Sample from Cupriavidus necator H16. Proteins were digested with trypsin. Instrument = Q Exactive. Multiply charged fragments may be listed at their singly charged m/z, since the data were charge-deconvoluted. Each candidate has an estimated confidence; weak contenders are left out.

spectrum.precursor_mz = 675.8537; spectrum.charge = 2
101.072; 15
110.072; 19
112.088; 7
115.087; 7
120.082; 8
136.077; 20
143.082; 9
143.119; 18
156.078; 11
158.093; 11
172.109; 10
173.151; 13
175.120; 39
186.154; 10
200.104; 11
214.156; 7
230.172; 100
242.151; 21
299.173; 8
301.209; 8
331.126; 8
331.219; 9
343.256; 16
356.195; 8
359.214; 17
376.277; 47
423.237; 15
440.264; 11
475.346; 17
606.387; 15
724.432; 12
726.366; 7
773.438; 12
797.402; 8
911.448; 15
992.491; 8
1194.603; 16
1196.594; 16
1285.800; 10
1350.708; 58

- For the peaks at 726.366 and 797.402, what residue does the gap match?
  Observed 71.036, residue mass 71.037, matched to alanine (A).

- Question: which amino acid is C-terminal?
  It is arginine (R).

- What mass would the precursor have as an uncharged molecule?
  The m/z less the proton mass (1.00728), all multiplied by 2, is 1349.693 Da.

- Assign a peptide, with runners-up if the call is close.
  (+229.16)-EYFGANPPAR
How sure: almost certain
Lower-ranked matches: none

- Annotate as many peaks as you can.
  {"112.088": "immonium R-NH3", "120.082": "immonium F", "136.077": "immonium Y", "158.093": "y1-NH3+", "175.120": "y1+", "230.172": "intact tag", "331.219": "a1+", "359.214": "b1+", "423.237": "y4-NH3+", "440.264": "y4+", "726.366": "b4+", "797.402": "b5+", "911.448": "b6+", "992.491": "y9+", "1350.708": "p+"}

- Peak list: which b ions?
  b1, b4, b5 and b6.

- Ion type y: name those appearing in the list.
  y1, y4 and y9.